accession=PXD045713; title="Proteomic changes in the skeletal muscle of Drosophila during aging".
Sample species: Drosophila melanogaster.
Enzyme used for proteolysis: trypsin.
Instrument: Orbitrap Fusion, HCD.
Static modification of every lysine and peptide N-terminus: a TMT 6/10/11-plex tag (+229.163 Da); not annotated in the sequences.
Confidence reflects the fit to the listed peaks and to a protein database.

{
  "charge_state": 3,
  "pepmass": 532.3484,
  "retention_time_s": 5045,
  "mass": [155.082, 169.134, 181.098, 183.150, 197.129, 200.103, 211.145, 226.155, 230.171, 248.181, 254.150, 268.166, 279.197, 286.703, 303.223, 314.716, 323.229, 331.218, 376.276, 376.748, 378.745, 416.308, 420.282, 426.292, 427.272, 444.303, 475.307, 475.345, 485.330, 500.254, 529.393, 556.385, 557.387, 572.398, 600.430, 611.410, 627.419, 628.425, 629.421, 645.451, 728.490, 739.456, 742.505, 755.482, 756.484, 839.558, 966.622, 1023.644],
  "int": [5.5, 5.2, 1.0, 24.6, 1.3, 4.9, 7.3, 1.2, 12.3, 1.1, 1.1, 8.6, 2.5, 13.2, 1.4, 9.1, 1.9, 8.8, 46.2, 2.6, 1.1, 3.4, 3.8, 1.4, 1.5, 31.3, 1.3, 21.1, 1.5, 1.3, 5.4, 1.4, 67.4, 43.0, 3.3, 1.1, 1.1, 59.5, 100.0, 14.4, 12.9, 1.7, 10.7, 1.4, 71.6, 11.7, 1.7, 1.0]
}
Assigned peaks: 376.276 -> y1; 475.345 -> y2; 572.398 -> y3; 286.703 -> y3^2; 629.421 -> y4; 742.505 -> y5; 839.558 -> y6; 420.282 -> y6^2; 331.218 -> b1; 444.303 -> b2; 557.387 -> b3; 628.425 -> b4; 756.484 -> b5; 966.622 -> b7; 1023.644 -> b8; 611.410 -> y4-18; 426.292 -> b2-18; 739.456 -> b5-17; 303.223 -> a1; 416.308 -> a2; 529.393 -> a3; 600.430 -> a4; 728.490 -> a5; 155.082 -> internal GP; 169.134 -> internal PV-28; 183.150 -> internal PL-28; 197.129 -> internal PV; 200.103 -> internal AQ; 211.145 -> internal PL; 254.150 -> internal GPV; 268.166 -> internal PLG; 230.171 -> tag ion
First choice: TLLAQPLGPVK
Match confidence: 99%
Theoretical neutral mass: 1594.0224 Da
Precursor error: +0.6 ppm
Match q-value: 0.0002
Precursor neutral mass: 1594.023 Da